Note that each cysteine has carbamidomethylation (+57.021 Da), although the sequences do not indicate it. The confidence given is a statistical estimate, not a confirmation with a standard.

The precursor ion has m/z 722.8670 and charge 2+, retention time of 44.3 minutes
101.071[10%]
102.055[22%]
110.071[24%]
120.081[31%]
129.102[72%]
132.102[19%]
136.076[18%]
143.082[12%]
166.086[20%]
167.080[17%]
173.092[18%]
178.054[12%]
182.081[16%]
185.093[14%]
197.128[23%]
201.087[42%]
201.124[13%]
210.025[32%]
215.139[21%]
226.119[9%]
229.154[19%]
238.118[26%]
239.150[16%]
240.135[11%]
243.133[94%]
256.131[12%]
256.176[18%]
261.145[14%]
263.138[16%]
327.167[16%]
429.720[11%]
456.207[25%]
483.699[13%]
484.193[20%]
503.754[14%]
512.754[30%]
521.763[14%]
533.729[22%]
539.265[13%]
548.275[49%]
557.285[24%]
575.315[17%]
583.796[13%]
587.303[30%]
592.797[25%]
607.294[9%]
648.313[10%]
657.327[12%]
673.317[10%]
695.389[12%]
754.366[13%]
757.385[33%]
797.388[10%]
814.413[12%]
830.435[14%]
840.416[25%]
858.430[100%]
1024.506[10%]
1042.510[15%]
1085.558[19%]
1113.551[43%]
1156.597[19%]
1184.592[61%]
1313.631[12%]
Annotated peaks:
y1 +L	132.102
y2 +E	261.145
y6	587.303
b2 +VR	256.176
b7	757.385
b8 +T	858.430
b8(2+)	429.720
b10 +PS	1042.510
b10(2+)	521.763
b11 +A	1113.551
b11(2+)	557.285
b12 +A	1184.592
b12(2+)	592.797
b13 +E	1313.631
b13(2+)	657.327
y2-18	243.133
b2-17	239.150
b8-18	840.416
b10-18	1024.506
b10-18(2+)	512.754
b11-18(2+)	548.275
b12-18(2+)	583.796
b13-18(2+)	648.313
a8	830.435
a11	1085.558
a12	1156.597
int(AA)	143.082
int(PS-18)	167.080
int(AE-28)	173.092
int(PS)	185.093
int(AE)	201.087
int(PSA-18)	238.118
int(PSA)	256.131
int(PSAA)	327.167
int(PSAAE)	456.207
imm. E	102.055
Putative peptide: VRPTSSETPSAAEL [99%]
Modifications: none; Elemental formula: C60H101N17O24; Calculated mass: 1443.7205 Da; Precursor mass error: -0.8 ppm; Matched intensity: 65%; Bond coverage: 7 of 13; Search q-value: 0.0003; Protein match: Triple functional domain protein (TRIO, O75962); Position in protein: 1896-1909; Taxon: Homo sapiens; Stretches of unproven order: V1-R2, P3-E7, P9-S10

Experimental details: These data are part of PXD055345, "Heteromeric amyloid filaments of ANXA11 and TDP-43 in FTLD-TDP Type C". Species of origin: Homo sapiens. Digestion of the proteins employed chymotrypsin. Instrument: Q Exactive Plus; fragmentation: HCD.